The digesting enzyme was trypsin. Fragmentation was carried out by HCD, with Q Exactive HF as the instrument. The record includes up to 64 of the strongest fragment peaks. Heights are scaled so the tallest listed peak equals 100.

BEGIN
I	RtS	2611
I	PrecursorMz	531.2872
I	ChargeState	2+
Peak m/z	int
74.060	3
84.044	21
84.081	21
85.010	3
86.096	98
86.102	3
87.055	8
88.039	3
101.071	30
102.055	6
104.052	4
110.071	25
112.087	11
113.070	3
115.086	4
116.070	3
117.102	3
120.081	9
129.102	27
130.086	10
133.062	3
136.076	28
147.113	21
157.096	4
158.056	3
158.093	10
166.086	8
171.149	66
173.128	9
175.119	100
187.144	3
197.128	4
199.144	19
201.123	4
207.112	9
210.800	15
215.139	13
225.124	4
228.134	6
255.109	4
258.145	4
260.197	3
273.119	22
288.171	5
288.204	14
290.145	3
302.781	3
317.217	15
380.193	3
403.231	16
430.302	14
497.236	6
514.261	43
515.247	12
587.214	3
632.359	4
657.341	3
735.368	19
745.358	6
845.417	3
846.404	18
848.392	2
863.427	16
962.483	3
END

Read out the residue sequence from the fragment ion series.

The precursor ion (m/z 531.2872, charge 2+) has a neutral mass of 1060.560 Da.

y ladder from the C-terminus, baseline water + proton = 19.018:
y1 147.113: +128.095 = K
y2 260.197: +113.084 = L/I
y3 317.217: +57.020 = G
y4 430.302: +113.085 = L/I
y6 632.359: +202.057 = a gap that could be D + S
y7 735.368: +103.009 = C
y8 863.427: +128.059 = Q
MH+ exceeds the last y ion by 198.14, corresponding to perhaps V + V

b ions, from the N-terminus, starting at a proton (1.007):
b2 199.144: +198.137 = perhaps V + V
b 745.358: +546.214 = an open gap
Last b ion to whole peptide (MH+, less water): 298.20 = an open gap

Reading, N- to C-terminus: [198.137]QC[202.057]LGLK (unresolved stretches are given as masses). L stands for leucine or isoleucine, which have the same mass.

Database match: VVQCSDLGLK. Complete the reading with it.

VV accounts for the 198.137 gap (calc. 198.137).
SD accounts for the 202.057 gap (calc. 202.059).
Whole peptide: calculated 1060.559 Da, measured 1060.560.

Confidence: 99%
Annotated peaks:
84.044 → Q-NH3 immonium
84.081 → K-NH3 immonium
86.096 → L/I immonium
88.039 → D immonium
101.071 → Q immonium
129.102 → y(1)-H2O
130.086 → y(1)-NH3
147.113 → y(1)
171.149 → a(2)
199.144 → b(2)
260.197 → y(2)
317.217 → y(3)
430.302 → y(4)
632.359 → y(6)
735.368 → y(7)
745.358 → b(7)
845.417 → y(8)-H2O
846.404 → y(8)-NH3
863.427 → y(8)